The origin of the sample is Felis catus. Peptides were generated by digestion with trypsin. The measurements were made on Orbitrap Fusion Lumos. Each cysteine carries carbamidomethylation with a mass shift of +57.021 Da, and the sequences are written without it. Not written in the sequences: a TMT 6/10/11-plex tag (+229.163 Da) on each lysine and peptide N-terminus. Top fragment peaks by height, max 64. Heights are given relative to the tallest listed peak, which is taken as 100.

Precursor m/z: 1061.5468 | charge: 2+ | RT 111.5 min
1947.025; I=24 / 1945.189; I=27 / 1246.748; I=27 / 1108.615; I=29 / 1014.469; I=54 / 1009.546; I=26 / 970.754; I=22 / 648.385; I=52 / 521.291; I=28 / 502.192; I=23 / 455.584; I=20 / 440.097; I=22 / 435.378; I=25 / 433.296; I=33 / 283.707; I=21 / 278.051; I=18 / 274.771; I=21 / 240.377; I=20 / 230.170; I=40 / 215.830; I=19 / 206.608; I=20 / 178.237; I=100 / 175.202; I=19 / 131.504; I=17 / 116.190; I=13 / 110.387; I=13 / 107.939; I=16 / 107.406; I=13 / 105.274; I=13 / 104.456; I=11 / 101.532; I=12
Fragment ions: 230.170: cleaved tag | 433.296: y2 | 521.291: b2 | 648.385: y4 | 1009.546: y7 | 1014.469: b6 | 1108.615: y8
Best match: YQYNTDVVFDSQGK [0.90]
Modified residues: only the fixed ones
Calculated monoisotopic mass: 2121.0784 Da
Bonds covered: 5 of 13
Protein match: Pantetheinase (VNN1, A0ABI7XA64)
Protein positions: 159-172
Precursor neutral mass: 2121.079 Da